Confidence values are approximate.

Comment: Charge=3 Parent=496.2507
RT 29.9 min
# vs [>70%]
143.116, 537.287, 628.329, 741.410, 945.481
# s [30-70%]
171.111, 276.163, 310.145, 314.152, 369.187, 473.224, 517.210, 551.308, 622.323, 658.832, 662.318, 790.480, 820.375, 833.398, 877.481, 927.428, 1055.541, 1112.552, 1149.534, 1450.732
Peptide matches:
  GLNEQGFLSQHTR (prob. 0.99)
Mods: none
Chemical formula: C63H99N21O21
Calculated mass: 1485.7324 Da
Matched intensity: 47%
Bonds covered: 6 of 12
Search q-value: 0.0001
Protein: C-type lectin domain family 4 member G (Clec4g, Q8BNX1)
Neutral mass: 1485.730 Da
Stretches of unproven order: G1-L2, N3-E4, G6-F7, S9-H11, T12-R13
Peaks accounted for: y2 (276.16) | y5 (628.33) | y6 (741.41) | y8 (945.48) | y9^2 (537.29) | y11^2 (658.83) | b2 (171.11) | y9-H2O (1055.54) | a2 (143.12)

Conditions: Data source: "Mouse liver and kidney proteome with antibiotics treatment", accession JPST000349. The sample derives from Mus musculus. The sample: material: liver. Digested with trypsin. Source instrument: TripleTOF 5600.